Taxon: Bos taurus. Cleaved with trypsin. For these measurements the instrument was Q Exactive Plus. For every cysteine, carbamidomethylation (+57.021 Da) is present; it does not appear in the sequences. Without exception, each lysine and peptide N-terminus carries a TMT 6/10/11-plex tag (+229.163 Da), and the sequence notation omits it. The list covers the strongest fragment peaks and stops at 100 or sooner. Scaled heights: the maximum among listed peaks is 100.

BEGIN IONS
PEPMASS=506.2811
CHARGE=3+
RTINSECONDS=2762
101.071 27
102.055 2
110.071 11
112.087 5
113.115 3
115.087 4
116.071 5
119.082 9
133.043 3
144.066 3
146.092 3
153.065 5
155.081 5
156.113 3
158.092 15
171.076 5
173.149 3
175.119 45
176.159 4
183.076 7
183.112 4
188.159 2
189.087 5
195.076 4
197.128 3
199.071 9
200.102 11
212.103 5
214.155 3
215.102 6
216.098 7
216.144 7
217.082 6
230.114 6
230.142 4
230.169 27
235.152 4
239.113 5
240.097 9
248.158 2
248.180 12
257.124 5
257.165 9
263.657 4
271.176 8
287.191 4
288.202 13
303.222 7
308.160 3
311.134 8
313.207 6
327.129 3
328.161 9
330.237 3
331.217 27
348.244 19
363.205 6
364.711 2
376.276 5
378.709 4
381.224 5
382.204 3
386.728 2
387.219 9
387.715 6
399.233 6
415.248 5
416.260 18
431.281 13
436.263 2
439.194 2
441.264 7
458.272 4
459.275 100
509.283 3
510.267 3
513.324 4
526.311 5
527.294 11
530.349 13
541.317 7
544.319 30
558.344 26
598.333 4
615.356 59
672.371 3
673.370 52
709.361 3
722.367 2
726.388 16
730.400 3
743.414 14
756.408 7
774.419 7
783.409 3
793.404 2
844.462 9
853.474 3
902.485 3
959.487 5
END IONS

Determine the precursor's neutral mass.
1515.821 Da, from (m/z − 1.00728) × 3.

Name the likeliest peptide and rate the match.
TQVDTQAQQLR 99%

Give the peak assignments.
imm(Q) = 101.07; imm(R-NH3) = 112.09; y1-NH3 = 158.09; y1 = 175.12; internal DT-CO = 189.09; internal DT-H2O = 199.07; internal QA = 200.10; internal TQ-H2O = 212.10; internal VD = 215.10; internal DT = 217.08; internal TQ = 230.11; cleaved tag = 230.17; internal QQ = 257.12; y2-NH3 = 271.18; y2 = 288.20; a1 = 303.22; internal QAQ = 328.16; b1 = 331.22; y3-NH3 = 399.23; y3 = 416.26; a2 = 431.28; b2-H2O = 441.26; b2 = 459.28; y4-H2O = 526.31; y4-NH3 = 527.29; a3 = 530.35; b3-NH3 = 541.32; y4 = 544.32; b3 = 558.34; y5-NH3 = 598.33; y5 = 615.36; b4 = 673.37; y6-NH3 = 726.39; y6 = 743.41; b5-H2O = 756.41; b5 = 774.42; y7 = 844.46; y8 = 959.49

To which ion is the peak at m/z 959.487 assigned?
m/z 959.487 is y8: the last 8 residues (DTQAQQLR), charge 1+.